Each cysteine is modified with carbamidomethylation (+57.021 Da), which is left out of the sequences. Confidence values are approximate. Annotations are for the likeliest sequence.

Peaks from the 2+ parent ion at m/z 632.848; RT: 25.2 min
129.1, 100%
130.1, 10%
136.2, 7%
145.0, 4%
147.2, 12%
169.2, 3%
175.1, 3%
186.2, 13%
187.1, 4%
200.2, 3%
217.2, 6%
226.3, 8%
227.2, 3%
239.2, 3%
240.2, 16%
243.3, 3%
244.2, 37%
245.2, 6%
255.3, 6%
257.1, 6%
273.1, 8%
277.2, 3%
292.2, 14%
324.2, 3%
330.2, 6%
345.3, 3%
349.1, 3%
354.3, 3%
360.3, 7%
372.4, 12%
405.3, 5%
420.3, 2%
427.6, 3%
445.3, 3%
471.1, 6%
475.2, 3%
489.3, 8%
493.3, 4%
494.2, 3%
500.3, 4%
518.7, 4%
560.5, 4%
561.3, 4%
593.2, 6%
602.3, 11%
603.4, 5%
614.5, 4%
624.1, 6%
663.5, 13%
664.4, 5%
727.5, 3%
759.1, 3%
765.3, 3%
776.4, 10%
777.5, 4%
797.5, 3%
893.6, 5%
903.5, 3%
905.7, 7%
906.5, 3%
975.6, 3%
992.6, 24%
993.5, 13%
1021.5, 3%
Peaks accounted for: 147.2: y1; 244.2: y2; 372.4: y3; 663.5: y5; 776.4: y6; 905.7: y7; 992.6: y8; 273.1: b3; 360.3: b4; 489.3: b5; 602.3: b6; 765.3: b7; 893.6: b8; 129.1: y1-H2O; 226.3: y2-H2O; 354.3: y3-H2O; 975.6: y8-NH3; 255.3: b3-H2O; 136.2: imm Y; 603.4: b6 M+1; 664.4: y5 M+1; 777.5: y6 M+1; 993.5: y8 M+1
Leading candidate: SGKSEIYQKPK [99%]
Mods: none | Elemental formula: C56H93N15O18 | Theoretical neutral mass: 1263.6823 Da | Share of listed intensity explained: 62% | Bond coverage: 8 of 10

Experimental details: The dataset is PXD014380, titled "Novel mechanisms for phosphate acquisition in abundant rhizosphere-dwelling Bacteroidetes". The analysed material came from Flavobacterium sp. 316. Experimental condition: strain: DSM2064 (UW101); treatment: phosphate deplete; dose: 50 µM KH2PO4; medium: Minimal A medium with glucose. Proteins were cut into peptides with trypsin. Tandem mass spectra were obtained on Orbitrap Fusion ETD. Low-resolution MS/MS; allow 0.5 m/z on fragment masses.